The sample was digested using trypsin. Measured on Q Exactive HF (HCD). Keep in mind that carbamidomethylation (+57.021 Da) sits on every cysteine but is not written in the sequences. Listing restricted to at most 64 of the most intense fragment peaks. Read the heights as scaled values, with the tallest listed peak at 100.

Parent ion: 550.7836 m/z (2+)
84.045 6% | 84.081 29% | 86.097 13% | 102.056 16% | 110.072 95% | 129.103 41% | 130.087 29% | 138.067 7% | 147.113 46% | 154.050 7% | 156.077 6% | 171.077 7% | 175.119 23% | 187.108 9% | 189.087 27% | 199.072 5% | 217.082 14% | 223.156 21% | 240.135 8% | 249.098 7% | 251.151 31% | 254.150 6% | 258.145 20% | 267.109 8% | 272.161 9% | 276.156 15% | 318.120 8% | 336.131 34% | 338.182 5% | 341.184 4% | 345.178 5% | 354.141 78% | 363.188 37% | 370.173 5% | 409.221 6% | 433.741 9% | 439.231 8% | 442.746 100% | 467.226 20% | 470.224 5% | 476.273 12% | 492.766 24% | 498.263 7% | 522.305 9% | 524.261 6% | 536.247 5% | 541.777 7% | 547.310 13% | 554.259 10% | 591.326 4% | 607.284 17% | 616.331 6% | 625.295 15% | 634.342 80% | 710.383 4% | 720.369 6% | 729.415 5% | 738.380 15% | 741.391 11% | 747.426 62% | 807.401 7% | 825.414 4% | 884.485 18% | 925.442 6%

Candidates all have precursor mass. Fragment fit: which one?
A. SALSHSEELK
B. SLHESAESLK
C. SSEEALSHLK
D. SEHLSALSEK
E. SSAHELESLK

Answer: D
Number of matched b and y ions: 2 for A, 8 for B, 1 for C, 16 for D and 3 for E.

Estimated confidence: near certain
Peak identities: 442.746 (y8(2+)), 110.072 (imm. H), 634.342 (y6), 354.141 (b3), 747.426 (y7), 147.113 (y1), 129.103 (y1-18), 363.188 (y3), 336.131 (b3-18), 251.151 (int(HL)), 130.087 (y1-17), 84.081 (imm. K-17), 189.087 (a2), 223.156 (int(HL-28)), 467.226 (b4), 258.145 (y2-18), 884.485 (y8), 607.284 (b6-18), 102.056 (imm. E), 625.295 (b6), 276.156 (y2), 738.380 (b7), 217.082 (b2), 547.310 (y5), 86.097 (imm. L/I), 476.273 (y4), 554.259 (b5), 433.741 (y8-18(2+)), 272.161 (int(LSA)), 267.109 (int(EH)), 439.231 (a4), 249.098 (int(EH-18)), 541.777 (precursor-18(2+)), 498.263 (y9-18(2+)), 807.401 (b8-18), 616.331 (y6-18), 84.045 (imm. E-18), 720.369 (b7-18), 409.221 (int(HLSA)), 254.150 (int(LSA-18)), 345.178 (y3-18), 536.247 (b5-18), 338.182 (int(HLS)), 729.415 (y7-18), 199.072 (b2-18), 710.383 (a7), 825.414 (b8)